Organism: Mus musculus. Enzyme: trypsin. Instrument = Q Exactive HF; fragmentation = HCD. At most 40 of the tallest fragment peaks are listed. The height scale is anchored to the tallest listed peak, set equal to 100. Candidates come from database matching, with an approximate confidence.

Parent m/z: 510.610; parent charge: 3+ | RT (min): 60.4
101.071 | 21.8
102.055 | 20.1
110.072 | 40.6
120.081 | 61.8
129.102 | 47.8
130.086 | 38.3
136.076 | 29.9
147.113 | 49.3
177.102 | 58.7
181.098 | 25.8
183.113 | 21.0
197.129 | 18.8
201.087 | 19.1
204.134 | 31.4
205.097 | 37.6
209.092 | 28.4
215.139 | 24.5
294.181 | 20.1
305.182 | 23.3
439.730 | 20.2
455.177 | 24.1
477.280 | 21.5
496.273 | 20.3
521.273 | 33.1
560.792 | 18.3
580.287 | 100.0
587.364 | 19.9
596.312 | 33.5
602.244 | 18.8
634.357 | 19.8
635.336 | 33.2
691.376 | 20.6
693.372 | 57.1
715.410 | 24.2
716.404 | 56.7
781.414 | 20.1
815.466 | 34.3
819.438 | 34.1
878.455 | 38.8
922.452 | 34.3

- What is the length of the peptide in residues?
  Residues: 14.

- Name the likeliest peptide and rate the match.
  #1 QPIAEIGQICSSRK 99%

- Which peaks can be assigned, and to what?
  580.287 y5, 693.372 y6, 147.113 y1, 129.102 y1-H2O, 878.455 y8, 130.086 y1-NH3, 819.438 b8-H2O, 596.312 y11++, 635.336 b6-NH3, 521.273 b5-H2O, 209.092 b2-NH3, 101.071 a1, 477.280 y4, 691.376 b7-H2O, 496.273 y9++, 439.730 y8++, 102.055 immonium E, 634.357 b6-H2O, 201.087 int AE, 560.792 y10++

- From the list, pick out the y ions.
  y1, y4, y5, y6, y8, y9, y10 and y11.